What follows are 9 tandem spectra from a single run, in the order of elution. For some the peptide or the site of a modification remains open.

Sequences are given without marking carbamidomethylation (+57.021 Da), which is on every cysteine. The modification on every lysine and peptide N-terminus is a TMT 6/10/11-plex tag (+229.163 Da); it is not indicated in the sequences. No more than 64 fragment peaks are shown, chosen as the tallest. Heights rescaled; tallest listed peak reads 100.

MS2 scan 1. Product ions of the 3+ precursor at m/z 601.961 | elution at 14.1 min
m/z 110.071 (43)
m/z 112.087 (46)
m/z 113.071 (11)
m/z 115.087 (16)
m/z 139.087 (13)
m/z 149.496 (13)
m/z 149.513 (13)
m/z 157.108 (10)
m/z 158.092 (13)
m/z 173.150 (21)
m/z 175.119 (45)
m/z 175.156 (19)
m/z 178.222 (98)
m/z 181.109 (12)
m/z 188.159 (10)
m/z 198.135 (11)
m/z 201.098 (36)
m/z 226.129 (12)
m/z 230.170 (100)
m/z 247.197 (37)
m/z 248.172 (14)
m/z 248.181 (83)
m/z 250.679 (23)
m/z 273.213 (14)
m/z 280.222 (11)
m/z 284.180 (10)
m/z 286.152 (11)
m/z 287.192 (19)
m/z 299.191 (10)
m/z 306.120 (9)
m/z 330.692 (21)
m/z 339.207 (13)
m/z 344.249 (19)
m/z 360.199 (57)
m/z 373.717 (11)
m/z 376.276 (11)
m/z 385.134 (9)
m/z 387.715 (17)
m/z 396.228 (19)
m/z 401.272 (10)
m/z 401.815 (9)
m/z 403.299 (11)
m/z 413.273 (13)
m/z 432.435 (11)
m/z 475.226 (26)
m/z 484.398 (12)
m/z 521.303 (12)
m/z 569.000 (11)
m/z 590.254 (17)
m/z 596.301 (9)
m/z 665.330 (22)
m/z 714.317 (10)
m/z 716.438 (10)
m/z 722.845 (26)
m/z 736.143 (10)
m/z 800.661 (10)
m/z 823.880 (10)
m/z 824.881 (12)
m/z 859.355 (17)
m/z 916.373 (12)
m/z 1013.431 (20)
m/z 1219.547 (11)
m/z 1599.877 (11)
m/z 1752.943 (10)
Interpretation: GPHRNPGPGDDDGQR
Match confidence: confident, 99%
Other candidates: n/a
PTMs: only the fixed ones
Monoisotopic mass: 1802.8611 Da
Backbone bonds with an ion: 10 of 14
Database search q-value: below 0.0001
Neutral mass: 1802.861 Da
Order not fixed by the main ion series: P2-H3, P8-D10, G13-Q14
Ions assigned:
m/z 175.119: y1
m/z 360.199: y3
m/z 475.226: y4
m/z 590.254: y5
m/z 859.355: y8
m/z 916.373: y9
m/z 1013.431: y10
m/z 287.192: b1
m/z 521.303: b3
m/z 339.207: b4²⁺
m/z 396.228: b5²⁺
m/z 665.330: b11²⁺
m/z 722.845: b12²⁺
m/z 157.108: y1-H2O
m/z 158.092: y1-NH3
m/z 286.152: y2-NH3
m/z 330.692: b4-NH3²⁺
m/z 387.715: b5-NH3²⁺
m/z 385.134: PGDD internal
m/z 110.071: Imm-H
m/z 112.087: Imm-R-NH3
m/z 230.170: tag ion

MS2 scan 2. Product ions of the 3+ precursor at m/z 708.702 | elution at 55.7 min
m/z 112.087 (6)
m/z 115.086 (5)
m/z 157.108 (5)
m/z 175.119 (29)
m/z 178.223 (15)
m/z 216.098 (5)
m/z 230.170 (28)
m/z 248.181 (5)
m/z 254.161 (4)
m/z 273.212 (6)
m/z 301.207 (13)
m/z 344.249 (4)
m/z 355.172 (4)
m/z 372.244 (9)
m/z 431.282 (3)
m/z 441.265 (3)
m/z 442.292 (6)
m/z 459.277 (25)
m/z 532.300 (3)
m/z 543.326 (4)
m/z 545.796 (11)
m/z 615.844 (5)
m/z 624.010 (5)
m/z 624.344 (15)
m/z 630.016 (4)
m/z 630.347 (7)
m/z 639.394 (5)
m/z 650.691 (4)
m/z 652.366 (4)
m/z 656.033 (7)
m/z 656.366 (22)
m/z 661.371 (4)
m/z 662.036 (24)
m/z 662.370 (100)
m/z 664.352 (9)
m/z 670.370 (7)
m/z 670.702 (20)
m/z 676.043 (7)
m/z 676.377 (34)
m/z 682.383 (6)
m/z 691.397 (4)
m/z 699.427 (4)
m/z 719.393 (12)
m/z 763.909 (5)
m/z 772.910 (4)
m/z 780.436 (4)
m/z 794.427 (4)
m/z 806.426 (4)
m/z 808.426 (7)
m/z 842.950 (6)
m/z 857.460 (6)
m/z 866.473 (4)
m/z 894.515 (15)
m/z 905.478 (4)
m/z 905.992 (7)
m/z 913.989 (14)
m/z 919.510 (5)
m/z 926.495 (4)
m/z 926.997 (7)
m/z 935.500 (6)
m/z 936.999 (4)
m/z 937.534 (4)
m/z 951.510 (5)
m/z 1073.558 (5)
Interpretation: AASPYSQRPAS[Phospho]PTAVRR
Match confidence: confident, 99%
Other candidates: n/a
PTMs: phosphorylation on S11
Monoisotopic mass: 2123.0840 Da
Backbone bonds with an ion: 8 of 16
Neutral mass: 2123.084 Da
Order not fixed by the main ion series: P4-Y5, Q7-R8, P9-S11, P12-R16
Ions assigned:
m/z 175.119: y1
m/z 699.427: y6
m/z 301.207: b1
m/z 372.244: b2
m/z 459.277: b3
m/z 719.393: b5
m/z 806.426: b6
m/z 545.796: b8²⁺
m/z 157.108: y1-H2O
m/z 441.265: b3-H2O
m/z 1073.558: b8-NH3
m/z 664.352: b11-H3PO4²⁺
m/z 273.212: a1
m/z 344.249: a2
m/z 431.282: a3
m/z 691.397: a5
m/z 676.043: p-H3PO4³⁺
m/z 112.087: Imm-R-NH3
m/z 230.170: tag ion

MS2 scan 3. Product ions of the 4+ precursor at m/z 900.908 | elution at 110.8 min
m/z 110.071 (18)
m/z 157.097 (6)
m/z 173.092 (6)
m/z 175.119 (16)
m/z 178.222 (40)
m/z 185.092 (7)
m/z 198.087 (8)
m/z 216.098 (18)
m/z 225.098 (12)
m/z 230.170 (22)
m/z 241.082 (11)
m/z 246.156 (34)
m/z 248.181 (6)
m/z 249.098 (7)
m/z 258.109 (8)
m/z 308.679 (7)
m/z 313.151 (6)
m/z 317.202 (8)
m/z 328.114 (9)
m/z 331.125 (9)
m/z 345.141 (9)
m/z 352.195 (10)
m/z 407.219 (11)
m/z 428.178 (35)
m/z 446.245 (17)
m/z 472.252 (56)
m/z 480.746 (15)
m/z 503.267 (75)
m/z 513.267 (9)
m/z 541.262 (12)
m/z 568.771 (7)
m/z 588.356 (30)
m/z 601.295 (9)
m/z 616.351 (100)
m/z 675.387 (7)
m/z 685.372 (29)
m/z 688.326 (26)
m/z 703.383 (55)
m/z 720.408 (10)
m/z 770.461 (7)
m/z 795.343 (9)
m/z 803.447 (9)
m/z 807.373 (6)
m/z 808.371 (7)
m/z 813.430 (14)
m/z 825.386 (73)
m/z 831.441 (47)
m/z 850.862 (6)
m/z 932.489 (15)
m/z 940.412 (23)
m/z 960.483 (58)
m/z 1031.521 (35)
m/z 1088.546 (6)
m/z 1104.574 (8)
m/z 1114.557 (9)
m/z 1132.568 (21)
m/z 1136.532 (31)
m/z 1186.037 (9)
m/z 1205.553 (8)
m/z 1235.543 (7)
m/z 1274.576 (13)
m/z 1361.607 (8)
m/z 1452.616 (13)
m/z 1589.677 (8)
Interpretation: SEGLSQEATPSQDLIQHSCS[Phospho]PVDHSEPEAR
Match confidence: fairly confident, 95%
Other candidates: n/a
PTMs: phosphorylation on S20
Monoisotopic mass: 3599.6038 Da
Backbone bonds with an ion: 17 of 29
Neutral mass: 3599.603 Da
Order not fixed by the main ion series: P10-S20, P21-V22, P27-E28
Ions assigned:
m/z 175.119: y1
m/z 246.156: y2
m/z 472.252: y4
m/z 601.295: y5
m/z 688.326: y6
m/z 825.386: y7
m/z 940.412: y8
m/z 1136.532: y10
m/z 568.771: y10²⁺
m/z 317.202: b1
m/z 446.245: b2
m/z 503.267: b3
m/z 616.351: b4
m/z 703.383: b5
m/z 831.441: b6
m/z 960.483: b7
m/z 1031.521: b8
m/z 1132.568: b9
m/z 807.373: y7-H2O
m/z 1205.553: y11-H3PO4
m/z 1452.616: y13-H3PO4
m/z 1589.677: y14-H3PO4
m/z 795.343: y14-H3PO4²⁺
m/z 1186.037: y21-H3PO4²⁺
m/z 685.372: b5-H2O
m/z 813.430: b6-H2O
m/z 1114.557: b9-H2O
m/z 588.356: a4
m/z 675.387: a5
m/z 803.447: a6
m/z 932.489: a7
m/z 1104.574: a9
m/z 157.097: PS-CO internal
m/z 173.092: AT internal
m/z 185.092: PS internal
m/z 198.087: SQ-H2O internal
m/z 216.098: SQ internal
m/z 225.098: HS internal
m/z 258.109: QE internal
m/z 313.151: PSQ internal
m/z 331.125: SQD internal
m/z 345.141: SQE internal
m/z 428.178: PSQD internal
m/z 541.262: PSQDL internal
m/z 110.071: Imm-H
m/z 230.170: tag ion
m/z 808.371: y7-H2O 13C

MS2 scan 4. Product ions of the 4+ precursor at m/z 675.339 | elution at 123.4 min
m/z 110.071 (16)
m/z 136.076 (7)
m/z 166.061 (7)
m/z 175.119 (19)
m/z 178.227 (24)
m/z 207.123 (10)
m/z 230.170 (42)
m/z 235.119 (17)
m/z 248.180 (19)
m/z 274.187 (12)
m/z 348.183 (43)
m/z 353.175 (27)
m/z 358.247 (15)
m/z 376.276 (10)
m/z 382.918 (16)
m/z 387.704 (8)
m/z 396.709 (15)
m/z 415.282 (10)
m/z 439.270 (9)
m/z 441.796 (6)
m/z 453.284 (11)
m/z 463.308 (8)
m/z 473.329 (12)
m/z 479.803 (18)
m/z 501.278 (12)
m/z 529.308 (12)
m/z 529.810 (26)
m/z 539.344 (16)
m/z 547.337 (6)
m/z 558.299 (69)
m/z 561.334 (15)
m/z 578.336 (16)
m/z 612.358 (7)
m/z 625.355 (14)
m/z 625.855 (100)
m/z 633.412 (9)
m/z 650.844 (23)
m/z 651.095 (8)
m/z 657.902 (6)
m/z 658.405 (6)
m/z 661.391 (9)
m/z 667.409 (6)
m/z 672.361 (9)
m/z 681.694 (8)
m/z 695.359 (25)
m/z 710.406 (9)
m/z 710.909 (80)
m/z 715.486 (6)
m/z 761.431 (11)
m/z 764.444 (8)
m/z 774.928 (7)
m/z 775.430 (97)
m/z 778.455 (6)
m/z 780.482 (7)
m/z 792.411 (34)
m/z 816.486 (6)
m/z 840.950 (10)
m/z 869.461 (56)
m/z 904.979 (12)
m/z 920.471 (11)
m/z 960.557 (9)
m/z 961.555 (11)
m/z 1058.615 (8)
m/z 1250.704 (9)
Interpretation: IKEEYEVAEMGAPHGSAS[Phospho]VR
Match confidence: tentative, 55%
Other candidates: IKEEYEVAEMGAPHGS[Phospho]ASVR, tentative, 45%
These differ only in where the modification sits.
Neutral mass: 2697.327 Da
Ions assigned (first sequence):
m/z 175.119: y1
m/z 274.187: y2
m/z 415.282: b3²⁺
m/z 479.803: b4²⁺
m/z 561.334: b5²⁺
m/z 1250.704: b6
m/z 625.855: b6²⁺
m/z 710.909: b8²⁺
m/z 775.430: b9²⁺
m/z 840.950: b10²⁺
m/z 869.461: b11²⁺
m/z 904.979: b12²⁺
m/z 681.694: b14³⁺
m/z 501.278: y5-H3PO4
m/z 558.299: y6-H3PO4
m/z 695.359: y7-H3PO4
m/z 348.183: y7-H3PO4²⁺
m/z 792.411: y8-H3PO4
m/z 396.709: y8-H3PO4²⁺
m/z 920.471: y10-H3PO4
m/z 650.844: p-H3PO4⁴⁺
m/z 207.123: PH-CO internal
m/z 235.119: PH internal
m/z 110.071: Imm-H
m/z 136.076: Imm-Y
m/z 230.170: tag ion
m/z 651.095: p-H3PO4⁴⁺ 13C

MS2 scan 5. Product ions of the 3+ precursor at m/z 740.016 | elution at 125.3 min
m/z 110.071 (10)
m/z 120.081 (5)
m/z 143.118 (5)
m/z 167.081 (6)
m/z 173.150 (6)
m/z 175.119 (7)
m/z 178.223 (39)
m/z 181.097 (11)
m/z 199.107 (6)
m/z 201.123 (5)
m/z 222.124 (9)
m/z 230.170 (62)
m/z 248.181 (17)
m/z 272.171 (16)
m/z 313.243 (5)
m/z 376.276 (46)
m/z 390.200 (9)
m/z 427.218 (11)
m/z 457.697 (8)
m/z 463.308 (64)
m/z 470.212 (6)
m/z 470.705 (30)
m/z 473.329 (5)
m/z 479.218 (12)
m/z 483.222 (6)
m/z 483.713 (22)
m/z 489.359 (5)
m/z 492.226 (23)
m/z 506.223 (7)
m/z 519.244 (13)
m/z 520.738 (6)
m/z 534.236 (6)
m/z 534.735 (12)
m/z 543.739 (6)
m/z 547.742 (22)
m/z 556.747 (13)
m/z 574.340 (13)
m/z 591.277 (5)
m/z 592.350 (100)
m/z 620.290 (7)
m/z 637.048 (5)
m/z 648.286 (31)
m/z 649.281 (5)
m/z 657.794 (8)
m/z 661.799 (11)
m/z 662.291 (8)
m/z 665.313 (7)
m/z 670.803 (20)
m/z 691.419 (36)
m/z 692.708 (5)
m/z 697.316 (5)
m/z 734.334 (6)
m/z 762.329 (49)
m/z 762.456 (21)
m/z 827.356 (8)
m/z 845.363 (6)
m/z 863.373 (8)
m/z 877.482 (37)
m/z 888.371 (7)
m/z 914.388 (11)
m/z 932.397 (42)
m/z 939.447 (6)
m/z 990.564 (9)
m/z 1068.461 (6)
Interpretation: CEENTS[Phospho]PTLDAVESK
Match confidence: fairly confident, 95%
Other candidates: n/a
PTMs: phosphorylation on S6
Monoisotopic mass: 2217.0278 Da
Backbone bonds with an ion: 12 of 14
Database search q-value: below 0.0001
Neutral mass: 2217.026 Da
Order not fixed by the main ion series: S6-T8
Ions assigned:
m/z 376.276: y1
m/z 463.308: y2
m/z 592.350: y3
m/z 691.419: y4
m/z 762.456: y5
m/z 877.482: y6
m/z 990.564: y7
m/z 390.200: b1
m/z 519.244: b2
m/z 648.286: b3
m/z 762.329: b4
m/z 863.373: b5
m/z 574.340: y3-H2O
m/z 845.363: b5-H2O
m/z 932.397: b6-H3PO4
m/z 620.290: a3
m/z 734.334: p-NH3³⁺
m/z 181.097: PT-H2O internal
m/z 199.107: PT internal
m/z 427.218: PTLD internal
m/z 230.170: tag ion

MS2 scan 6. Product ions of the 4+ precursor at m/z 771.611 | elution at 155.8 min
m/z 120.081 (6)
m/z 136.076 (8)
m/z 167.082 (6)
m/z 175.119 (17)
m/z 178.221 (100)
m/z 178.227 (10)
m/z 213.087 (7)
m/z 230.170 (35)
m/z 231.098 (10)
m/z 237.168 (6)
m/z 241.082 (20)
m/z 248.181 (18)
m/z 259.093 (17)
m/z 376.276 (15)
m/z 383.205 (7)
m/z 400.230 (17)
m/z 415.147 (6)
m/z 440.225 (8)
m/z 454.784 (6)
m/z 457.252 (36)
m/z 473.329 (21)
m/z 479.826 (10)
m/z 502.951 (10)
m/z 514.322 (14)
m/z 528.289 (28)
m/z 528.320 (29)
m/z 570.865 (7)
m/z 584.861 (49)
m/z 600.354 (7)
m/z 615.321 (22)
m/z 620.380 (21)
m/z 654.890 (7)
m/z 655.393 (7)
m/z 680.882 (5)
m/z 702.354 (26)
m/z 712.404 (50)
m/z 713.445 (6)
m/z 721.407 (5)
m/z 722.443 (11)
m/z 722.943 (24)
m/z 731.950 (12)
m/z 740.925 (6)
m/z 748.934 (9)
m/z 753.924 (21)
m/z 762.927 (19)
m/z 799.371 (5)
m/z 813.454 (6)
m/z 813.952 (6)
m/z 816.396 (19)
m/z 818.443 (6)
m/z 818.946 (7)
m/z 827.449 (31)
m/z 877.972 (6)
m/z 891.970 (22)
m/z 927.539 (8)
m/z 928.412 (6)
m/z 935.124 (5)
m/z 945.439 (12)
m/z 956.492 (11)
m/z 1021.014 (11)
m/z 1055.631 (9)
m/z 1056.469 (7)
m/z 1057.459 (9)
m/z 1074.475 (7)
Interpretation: SKFSFLAS[Phospho]DTEEEEENSSAGPGAR
Match confidence: leaning, 80%
Other candidates: SKFSFLASDT[Phospho]EEEEENSSAGPGAR, doubtful, 15%
These differ only in where the modification sits.
Neutral mass: 3082.415 Da
Ions assigned (first sequence):
m/z 175.119: y1
m/z 400.230: y4
m/z 457.252: y5
m/z 528.289: y6
m/z 615.321: y7
m/z 702.354: y8
m/z 816.396: y9
m/z 945.439: y10
m/z 1074.475: y11
m/z 454.784: b4²⁺
m/z 1055.631: b5
m/z 528.320: b5²⁺
m/z 584.861: b6²⁺
m/z 620.380: b7²⁺
m/z 383.205: y4-NH3
m/z 440.225: y5-NH3
m/z 799.371: y9-NH3
m/z 928.412: y10-NH3
m/z 1056.469: y11-H2O
m/z 1057.459: y11-NH3
m/z 654.890: b8-H3PO4²⁺
m/z 712.404: b9-H3PO4²⁺
m/z 762.927: b10-H3PO4²⁺
m/z 827.449: b11-H3PO4²⁺
m/z 891.970: b12-H3PO4²⁺
m/z 956.492: b13-H3PO4²⁺
m/z 1021.014: b14-H3PO4²⁺
m/z 213.087: TE-H2O internal
m/z 231.098: TE internal
m/z 241.082: EE-H2O internal
m/z 259.093: EE internal
m/z 120.081: Imm-F
m/z 230.170: tag ion
m/z 655.393: b8-H3PO4²⁺ 13C

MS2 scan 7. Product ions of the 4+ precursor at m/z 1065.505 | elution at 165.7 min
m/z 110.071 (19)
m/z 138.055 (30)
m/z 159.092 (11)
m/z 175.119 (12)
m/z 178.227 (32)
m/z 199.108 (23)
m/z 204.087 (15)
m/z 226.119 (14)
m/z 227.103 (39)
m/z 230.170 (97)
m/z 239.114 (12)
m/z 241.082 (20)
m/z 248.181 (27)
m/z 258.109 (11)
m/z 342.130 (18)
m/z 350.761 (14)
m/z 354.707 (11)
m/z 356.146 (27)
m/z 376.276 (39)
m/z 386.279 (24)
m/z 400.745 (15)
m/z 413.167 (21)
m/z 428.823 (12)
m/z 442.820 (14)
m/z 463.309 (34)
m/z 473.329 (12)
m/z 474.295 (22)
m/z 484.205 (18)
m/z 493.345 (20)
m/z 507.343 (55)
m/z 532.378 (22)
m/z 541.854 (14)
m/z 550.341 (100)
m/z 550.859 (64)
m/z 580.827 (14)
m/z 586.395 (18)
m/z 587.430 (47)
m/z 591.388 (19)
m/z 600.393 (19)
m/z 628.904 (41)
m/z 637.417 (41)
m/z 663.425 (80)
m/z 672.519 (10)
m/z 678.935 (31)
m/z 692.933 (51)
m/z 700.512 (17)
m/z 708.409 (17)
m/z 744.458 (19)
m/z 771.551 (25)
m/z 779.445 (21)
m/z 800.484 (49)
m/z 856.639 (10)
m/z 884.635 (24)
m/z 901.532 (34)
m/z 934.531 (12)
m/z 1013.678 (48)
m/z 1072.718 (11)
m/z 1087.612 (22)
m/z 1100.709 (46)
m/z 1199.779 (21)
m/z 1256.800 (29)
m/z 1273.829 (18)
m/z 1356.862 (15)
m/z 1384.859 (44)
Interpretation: KIALESVGQPEEQMES[Phospho]GNCSGGDDDWTHLSSK
Match confidence: tentative, 55%
Other candidates: KIALESVGQPEEQMESGNCS[Phospho]GGDDDWTHLSSK, tentative, 40%
These differ only in where the modification sits.
Neutral mass: 4257.991 Da
Ions assigned (first sequence):
m/z 376.276: y1
m/z 463.309: y2
m/z 550.341: y3
m/z 663.425: y4
m/z 800.484: y5
m/z 400.745: y5²⁺
m/z 901.532: y6
m/z 1087.612: y7
m/z 587.430: b1
m/z 700.512: b2
m/z 350.761: b2²⁺
m/z 771.551: b3
m/z 386.279: b3²⁺
m/z 884.635: b4
m/z 442.820: b4²⁺
m/z 1013.678: b5
m/z 507.343: b5²⁺
m/z 1100.709: b6
m/z 550.859: b6²⁺
m/z 1199.779: b7
m/z 600.393: b7²⁺
m/z 1256.800: b8
m/z 628.904: b8²⁺
m/z 1384.859: b9
m/z 692.933: b9²⁺
m/z 934.531: b13²⁺
m/z 541.854: b6-H2O²⁺
m/z 591.388: b7-H2O²⁺
m/z 672.519: a2
m/z 856.639: a4
m/z 1072.718: a6
m/z 1356.862: a9
m/z 199.108: PE-CO internal
m/z 226.119: QP internal
m/z 227.103: PE internal
m/z 239.114: TH internal
m/z 258.109: EQ internal
m/z 356.146: PEE internal
m/z 484.205: QPEE internal
m/z 110.071: Imm-H
m/z 159.092: Imm-W
m/z 230.170: tag ion

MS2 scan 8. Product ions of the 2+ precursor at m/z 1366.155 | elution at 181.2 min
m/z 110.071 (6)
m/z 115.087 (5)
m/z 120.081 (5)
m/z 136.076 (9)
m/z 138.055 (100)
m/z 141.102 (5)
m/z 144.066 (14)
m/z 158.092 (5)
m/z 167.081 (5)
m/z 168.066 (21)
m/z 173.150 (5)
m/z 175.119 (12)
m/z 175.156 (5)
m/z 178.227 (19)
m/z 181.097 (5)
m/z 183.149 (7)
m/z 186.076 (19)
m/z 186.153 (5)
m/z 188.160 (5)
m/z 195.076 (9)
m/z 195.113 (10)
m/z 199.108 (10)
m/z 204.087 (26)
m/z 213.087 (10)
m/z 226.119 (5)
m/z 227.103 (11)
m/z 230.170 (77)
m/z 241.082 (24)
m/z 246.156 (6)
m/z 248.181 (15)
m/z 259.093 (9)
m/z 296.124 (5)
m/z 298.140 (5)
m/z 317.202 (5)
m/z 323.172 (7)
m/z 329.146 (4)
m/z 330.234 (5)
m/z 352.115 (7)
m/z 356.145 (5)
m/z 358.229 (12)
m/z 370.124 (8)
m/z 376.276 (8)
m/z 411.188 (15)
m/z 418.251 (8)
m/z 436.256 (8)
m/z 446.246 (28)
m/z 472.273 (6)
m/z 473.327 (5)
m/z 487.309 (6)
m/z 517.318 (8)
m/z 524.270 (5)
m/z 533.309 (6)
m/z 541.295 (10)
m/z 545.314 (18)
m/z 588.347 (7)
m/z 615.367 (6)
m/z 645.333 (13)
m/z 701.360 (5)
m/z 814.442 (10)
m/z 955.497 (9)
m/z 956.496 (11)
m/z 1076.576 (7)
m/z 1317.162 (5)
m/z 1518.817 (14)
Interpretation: QNS[Phospho]ATESADSIEIYVPEAQTRL
Match confidence: leaning, 75%
Other candidates: QNSAT[Phospho]ESADSIEIYVPEAQTRL, doubtful, 5%; QNSATES[Phospho]ADSIEIYVPEAQTRL, doubtful, 5%
These differ only in where the modification sits.
Neutral mass: 2730.295 Da
Ions assigned (first sequence):
m/z 588.347: y5
m/z 814.442: y7
m/z 1076.576: y9
m/z 1518.817: y13
m/z 358.229: b1
m/z 472.273: b2
m/z 541.295: b3-H3PO4
m/z 330.234: a1
m/z 1317.162: p-H3PO4²⁺
m/z 136.076: Imm-Y
m/z 230.170: tag ion

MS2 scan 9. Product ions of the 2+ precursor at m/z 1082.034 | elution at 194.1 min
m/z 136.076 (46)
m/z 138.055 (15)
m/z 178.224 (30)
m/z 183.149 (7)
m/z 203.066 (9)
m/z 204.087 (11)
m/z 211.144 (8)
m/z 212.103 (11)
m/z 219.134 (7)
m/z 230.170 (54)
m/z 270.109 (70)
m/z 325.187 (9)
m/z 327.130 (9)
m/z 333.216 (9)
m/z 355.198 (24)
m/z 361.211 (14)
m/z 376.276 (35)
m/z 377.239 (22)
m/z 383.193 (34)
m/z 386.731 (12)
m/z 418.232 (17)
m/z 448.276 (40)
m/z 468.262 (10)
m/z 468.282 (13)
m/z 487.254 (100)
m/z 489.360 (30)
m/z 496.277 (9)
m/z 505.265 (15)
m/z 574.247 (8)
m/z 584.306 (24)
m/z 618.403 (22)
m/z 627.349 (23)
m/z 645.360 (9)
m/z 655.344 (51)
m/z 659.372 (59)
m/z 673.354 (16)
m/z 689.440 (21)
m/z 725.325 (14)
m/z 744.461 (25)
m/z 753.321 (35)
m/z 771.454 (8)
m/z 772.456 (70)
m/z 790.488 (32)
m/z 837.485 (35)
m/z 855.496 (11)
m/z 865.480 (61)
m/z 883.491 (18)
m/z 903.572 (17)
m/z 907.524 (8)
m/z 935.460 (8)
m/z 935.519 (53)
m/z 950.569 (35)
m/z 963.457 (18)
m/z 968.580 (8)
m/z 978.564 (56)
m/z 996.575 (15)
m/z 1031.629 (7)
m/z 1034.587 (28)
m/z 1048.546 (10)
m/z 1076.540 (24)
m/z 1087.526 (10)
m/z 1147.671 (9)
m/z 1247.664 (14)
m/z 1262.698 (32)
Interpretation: MGS[Phospho]PAPLLPGDLLGGGSDSI
Match confidence: fairly confident, 90%
Other candidates: n/a
PTMs: phosphorylation on S3
Monoisotopic mass: 2162.0533 Da
Backbone bonds with an ion: 6 of 19
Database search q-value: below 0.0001
Neutral mass: 2162.053 Da
Order not fixed by the main ion series: S3-A5, P6-L7, P9-D18, S19-I20
Ions assigned:
m/z 219.134: y2
m/z 1087.526: y12
m/z 361.211: b1
m/z 418.232: b2
m/z 753.321: b5
m/z 963.457: b7
m/z 1076.540: b8
m/z 574.247: y7-H2O
m/z 487.254: b3-H3PO4
m/z 584.306: b4-H3PO4
m/z 655.344: b5-H3PO4
m/z 865.480: b7-H3PO4
m/z 978.564: b8-H3PO4
m/z 1247.664: b11-H3PO4
m/z 333.216: a1
m/z 725.325: a5
m/z 935.460: a7
m/z 1048.546: a8
m/z 270.109: PGD internal
m/z 383.193: LPGD internal
m/z 496.277: PGDLL internal
m/z 230.170: tag ion

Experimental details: The sample analysed here came from Mus musculus. Phosphoproteomic comparison of IRE1 knockout mouse embryonic fibroblasts with knockout cells re-expressing HA-tagged IRE1, grown in 25 mM glucose medium. Biological replicates of both genotypes were TMT-labelled, pooled and analysed in a single multiplexed run after phosphopeptide enrichment. Lysis, trypsin digestion, TMT labelling, pooling, Fe-NTA phosphopeptide enrichment; nanoLC C18 180 min gradient on Orbitrap Fusion Lumos, DDA with HCD MS2 in Orbitrap. Sample details: strain: mouse embryonic fibroblasts; material: cells; medium: 25 mM glucose medium; extract: Fe-NTA phosphopeptide enrichment; mixed genotypes: IRE1 knockout and IRE1 knockout with IRE1-HA re-expression. The enzyme used for digestion was trypsin. Instrument: Orbitrap Fusion Lumos, HCD.